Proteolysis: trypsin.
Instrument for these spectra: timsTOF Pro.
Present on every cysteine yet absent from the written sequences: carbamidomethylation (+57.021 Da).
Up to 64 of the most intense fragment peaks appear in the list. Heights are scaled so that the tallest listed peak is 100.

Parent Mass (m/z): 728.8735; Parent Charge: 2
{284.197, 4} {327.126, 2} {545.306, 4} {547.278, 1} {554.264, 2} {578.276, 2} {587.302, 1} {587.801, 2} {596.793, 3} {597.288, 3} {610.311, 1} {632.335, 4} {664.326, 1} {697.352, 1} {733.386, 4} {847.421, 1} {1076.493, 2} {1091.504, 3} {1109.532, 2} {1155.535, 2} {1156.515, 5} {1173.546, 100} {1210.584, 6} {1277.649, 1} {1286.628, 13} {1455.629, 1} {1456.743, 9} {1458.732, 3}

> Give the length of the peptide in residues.
Number of residues: 14.

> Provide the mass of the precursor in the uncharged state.
Applying (m/z − 1.00728) × 2 yields 1455.732 Da.

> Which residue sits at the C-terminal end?
That is arginine (R).

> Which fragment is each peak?
284.197 → b3
545.306 → y5
578.276 → y11-18^2
610.311 → b6
632.335 → y6
733.386 → y7
847.421 → y8
1076.493 → y10
1155.535 → y11-18
1156.515 → y11-17
1173.546 → y11
1286.628 → y12
1456.743 → prec

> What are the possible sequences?
GLLPDNNTSADAIR, 0.99

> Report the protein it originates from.
peptidoglycan lytic exotransglycosylase (CCNA_03856, A0A0H3CDC9), residues 256 to 269.

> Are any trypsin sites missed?
None present.

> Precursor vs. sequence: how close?
The mass error is +0.5 ppm, as the calculated m/z is 728.8732.